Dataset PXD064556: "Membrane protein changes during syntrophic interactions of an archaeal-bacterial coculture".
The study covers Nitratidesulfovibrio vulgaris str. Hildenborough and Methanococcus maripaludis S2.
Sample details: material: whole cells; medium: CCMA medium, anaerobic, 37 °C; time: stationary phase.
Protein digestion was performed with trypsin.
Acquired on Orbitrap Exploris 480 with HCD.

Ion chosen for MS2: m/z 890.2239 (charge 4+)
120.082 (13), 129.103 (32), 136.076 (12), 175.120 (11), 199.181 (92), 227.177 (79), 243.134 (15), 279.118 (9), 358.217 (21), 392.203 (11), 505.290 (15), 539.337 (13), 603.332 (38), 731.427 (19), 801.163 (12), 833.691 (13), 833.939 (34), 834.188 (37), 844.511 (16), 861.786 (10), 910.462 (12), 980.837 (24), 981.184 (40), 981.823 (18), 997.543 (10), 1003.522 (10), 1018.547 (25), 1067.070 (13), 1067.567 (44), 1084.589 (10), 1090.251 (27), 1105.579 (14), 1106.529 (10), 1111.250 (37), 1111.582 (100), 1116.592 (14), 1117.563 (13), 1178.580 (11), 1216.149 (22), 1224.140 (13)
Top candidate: IIMFIDELHTIVGAGKTDGAMDASNLLKPM[+15.9949]LAR
Chance of being right: 0.90
Mods: oxidation on M30
Molecular formula: C156H261N41O47S3
Precursor mass error: +5.9 ppm
Intensity explained: 67%
Backbone bonds with an ion: 12 of 32
Protein: Chaperone protein ClpB (clpB, Q72AW6)
Taxon: Nitratidesulfovibrio vulgaris
Observed mass: 3556.866 Da
Fragment ions:
| m/z | ion |
|---|---|
| 175.120 | y1 |
| 603.332 | y5 |
| 731.427 | y6 |
| 844.511 | y7 |
| 910.462 | y17^2 |
| 1067.070 | y21^2 |
| 1116.592 | y22^2 |
| 861.786 | y25^3 |
| 980.837 | y28^3 |
| 1018.547 | y29^3 |
| 1067.567 | y30^3 |
| 1111.250 | y31^3 |
| 227.177 | b2 |
| 358.217 | b3 |
| 505.290 | b4 |
| 539.337 | y5-CH4SO |
| 1084.589 | y22-CH4SO^2 |
| 997.543 | b19-H2O^2 |
| 199.181 | a2 |
| 243.134 | int(EL) |
| 279.118 | int(MF) |
| 392.203 | int(IMF) |
| 120.082 | immonium F |
| 1111.582 | y31^3+i |